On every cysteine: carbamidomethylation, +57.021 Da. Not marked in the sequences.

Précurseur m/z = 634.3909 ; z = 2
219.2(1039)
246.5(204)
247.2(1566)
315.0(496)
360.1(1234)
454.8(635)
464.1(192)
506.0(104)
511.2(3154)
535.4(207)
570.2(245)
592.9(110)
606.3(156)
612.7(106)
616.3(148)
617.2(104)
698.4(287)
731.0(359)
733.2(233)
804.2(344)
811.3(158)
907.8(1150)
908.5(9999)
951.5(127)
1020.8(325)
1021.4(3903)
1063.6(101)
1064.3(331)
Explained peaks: y8+ (908.5), y9+ (1021.4), y9++ (511.2), b2+ (247.2), b3+ (360.1), a2+ (219.2), y8++ (454.8), b7+ (804.2), b9+ (1064.3), y6+ (698.4), b5+ (570.2), b6+ (733.2), y5+ (535.4), y4+ (464.1), b8+ (951.5)
Top hit: FVLPLYAFLGK
Est. probability: 99%
Mods: none
Chemical formula: C66H98N12O13
Intensity explained: 87%
Bonds covered: 7 of 10
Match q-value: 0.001
Neutral mass: 1266.767 Da
Order not fixed by the main ion series: F1-V2, P4-L5, G10-K11

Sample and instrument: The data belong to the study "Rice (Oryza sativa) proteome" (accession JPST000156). The specimen is from Oryza sativa. Sample details: material: undifferentiated cultured cells; extract: tryptic digest; fraction: SCX fraction 5. The protease used was trypsin. Instrument: LTQ Orbitrap. MS2 resolution: low (0.5 m/z tolerance).